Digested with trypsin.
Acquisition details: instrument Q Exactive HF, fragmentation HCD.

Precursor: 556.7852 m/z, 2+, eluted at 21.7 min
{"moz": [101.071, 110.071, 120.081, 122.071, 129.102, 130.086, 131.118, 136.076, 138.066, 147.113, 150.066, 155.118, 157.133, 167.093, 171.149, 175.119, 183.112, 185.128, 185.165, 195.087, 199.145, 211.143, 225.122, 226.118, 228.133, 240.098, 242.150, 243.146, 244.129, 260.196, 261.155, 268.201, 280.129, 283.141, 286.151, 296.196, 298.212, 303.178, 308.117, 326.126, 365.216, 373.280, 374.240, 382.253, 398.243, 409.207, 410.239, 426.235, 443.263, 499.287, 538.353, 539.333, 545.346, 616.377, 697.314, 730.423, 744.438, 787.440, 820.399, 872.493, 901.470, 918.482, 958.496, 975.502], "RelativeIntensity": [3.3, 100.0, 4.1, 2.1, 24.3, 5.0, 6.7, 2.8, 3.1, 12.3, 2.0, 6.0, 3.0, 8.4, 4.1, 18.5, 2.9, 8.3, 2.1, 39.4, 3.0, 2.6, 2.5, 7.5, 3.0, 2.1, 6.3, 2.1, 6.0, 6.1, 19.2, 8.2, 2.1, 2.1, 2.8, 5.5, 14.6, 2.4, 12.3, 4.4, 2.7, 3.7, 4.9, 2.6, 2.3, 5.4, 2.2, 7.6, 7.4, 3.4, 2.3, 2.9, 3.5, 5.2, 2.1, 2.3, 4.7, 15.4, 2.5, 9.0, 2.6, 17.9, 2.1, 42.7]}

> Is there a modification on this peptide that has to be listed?
Negative.

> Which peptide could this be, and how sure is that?
HGMGSNLLQR
Certainty: 0.99

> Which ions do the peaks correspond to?
110.071 (immonium H), 975.502 (y9), 195.087 (b2), 175.119 (y1), 918.482 (y8), 787.440 (y7), 308.117 (b3-H2O), 167.093 (a2), 242.150 (int LQ), 326.126 (b3), 101.071 (immonium Q), 228.133 (int NL), 286.151 (y2-NH3), 303.178 (y2), 730.423 (y6), 697.314 (b7)